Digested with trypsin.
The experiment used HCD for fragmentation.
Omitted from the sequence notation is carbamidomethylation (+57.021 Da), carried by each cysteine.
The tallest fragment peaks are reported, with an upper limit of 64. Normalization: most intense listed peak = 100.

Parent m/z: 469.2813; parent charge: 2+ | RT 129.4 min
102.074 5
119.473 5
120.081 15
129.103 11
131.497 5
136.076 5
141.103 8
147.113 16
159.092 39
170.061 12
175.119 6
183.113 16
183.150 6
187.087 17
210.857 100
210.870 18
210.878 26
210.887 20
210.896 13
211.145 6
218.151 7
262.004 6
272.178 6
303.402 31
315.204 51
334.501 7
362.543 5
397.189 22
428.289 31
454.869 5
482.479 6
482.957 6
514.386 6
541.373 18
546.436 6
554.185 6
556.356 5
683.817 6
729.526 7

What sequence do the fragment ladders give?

The precursor at m/z 469.2813 with charge 2+ has a neutral mass of 936.548 Da.

Series: y; read from: C-terminus; start: water plus a proton (19.018):
y1 147.113: +128.095 = K
y2 218.151: +71.038 = A
y3 315.204: +97.053 = P
y4 428.289: +113.085 = L/I
y5 541.373: +113.084 = L/I
Interval from the last y ion to the full peptide (MH+): 396.18 = residues left unassigned

From these steps alone: <gap 396.18>LLPAK. Mass does not tell L from I, so L stands for either.

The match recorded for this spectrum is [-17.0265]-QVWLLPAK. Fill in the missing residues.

[-17.0265]-QVW weighs 396.180, for the gap of 396.18.
Its calculated mass is 936.543 Da, and the precursor gives 936.548.

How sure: high, 99%
Assignments:
ion	m/z
y3	315.204
Imm-W	159.092
y4	428.289
b3	397.189
y5	541.373
y1	147.113
a2	183.113
y1-H2O	129.103
y2	218.151